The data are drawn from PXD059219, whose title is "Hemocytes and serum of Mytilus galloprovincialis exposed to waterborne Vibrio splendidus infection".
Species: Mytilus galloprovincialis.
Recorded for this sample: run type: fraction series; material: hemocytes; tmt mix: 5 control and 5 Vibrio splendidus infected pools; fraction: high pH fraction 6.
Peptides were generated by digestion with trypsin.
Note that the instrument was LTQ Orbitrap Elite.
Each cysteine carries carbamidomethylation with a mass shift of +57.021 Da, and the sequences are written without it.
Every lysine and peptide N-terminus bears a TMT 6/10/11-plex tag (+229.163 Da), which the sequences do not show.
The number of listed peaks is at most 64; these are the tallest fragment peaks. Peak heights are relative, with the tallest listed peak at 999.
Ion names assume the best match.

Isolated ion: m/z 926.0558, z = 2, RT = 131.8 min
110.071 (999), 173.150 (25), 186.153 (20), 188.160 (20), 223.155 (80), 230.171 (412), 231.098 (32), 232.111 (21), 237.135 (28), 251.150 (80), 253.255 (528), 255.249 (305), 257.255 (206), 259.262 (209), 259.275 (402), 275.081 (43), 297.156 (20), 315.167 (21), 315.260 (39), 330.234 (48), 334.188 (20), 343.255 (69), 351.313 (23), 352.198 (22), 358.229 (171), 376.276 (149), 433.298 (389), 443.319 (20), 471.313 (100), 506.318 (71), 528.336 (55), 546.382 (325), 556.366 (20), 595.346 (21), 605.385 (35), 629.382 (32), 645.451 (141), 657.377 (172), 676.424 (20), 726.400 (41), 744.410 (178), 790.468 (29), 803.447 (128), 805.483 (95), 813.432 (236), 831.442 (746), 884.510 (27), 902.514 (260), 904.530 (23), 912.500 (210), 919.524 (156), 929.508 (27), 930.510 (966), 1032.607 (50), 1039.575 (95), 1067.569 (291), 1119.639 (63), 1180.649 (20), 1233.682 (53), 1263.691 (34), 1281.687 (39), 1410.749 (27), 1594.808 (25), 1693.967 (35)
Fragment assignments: y1 at 376.276 | b1 at 343.255 | b2 at 506.318 | b3 at 605.385 | b4 at 676.424 | b6 at 790.468 | a1 at 315.260 | tag ion at 230.171
Peptide call: LYVAGGLTETQIK
Certainty: 70%
Measured neutral mass: 1850.097 Da